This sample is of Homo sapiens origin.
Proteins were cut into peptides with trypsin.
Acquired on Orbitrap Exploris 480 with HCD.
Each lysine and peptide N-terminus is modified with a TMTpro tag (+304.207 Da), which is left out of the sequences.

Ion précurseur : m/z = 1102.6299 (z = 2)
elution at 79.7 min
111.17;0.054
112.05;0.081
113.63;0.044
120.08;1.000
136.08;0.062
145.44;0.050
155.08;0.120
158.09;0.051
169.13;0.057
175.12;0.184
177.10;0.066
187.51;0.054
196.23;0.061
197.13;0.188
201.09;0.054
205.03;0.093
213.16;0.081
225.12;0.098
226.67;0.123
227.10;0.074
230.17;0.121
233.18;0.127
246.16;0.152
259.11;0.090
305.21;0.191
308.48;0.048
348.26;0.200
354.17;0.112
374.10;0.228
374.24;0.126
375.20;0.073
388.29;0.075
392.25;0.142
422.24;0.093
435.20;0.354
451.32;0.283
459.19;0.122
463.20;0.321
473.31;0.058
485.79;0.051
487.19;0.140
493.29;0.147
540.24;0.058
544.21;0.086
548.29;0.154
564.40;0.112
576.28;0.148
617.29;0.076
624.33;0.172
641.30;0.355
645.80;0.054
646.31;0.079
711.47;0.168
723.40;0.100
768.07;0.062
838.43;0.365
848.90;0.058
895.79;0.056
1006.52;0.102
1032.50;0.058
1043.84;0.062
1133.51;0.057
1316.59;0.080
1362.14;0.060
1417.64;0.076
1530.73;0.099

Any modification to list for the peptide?
No modifications to list.

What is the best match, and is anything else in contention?
STMVDPAINLFFLK
Confidence: firm

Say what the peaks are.
120.08,imm(F)
838.43,b5
451.32,y1
305.21,tag ion
624.33,b3
711.47,y3
493.29,b2
392.25,b1
564.40,y2
1006.52,b7
723.40,b4

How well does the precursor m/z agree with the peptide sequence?
Calculated m/z: 1102.6359; error: -5.4 ppm.

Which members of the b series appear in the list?
b1, b2, b3, b4, b5 and b7.

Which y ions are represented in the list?
y1, y2 and y3.

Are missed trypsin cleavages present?
It has none.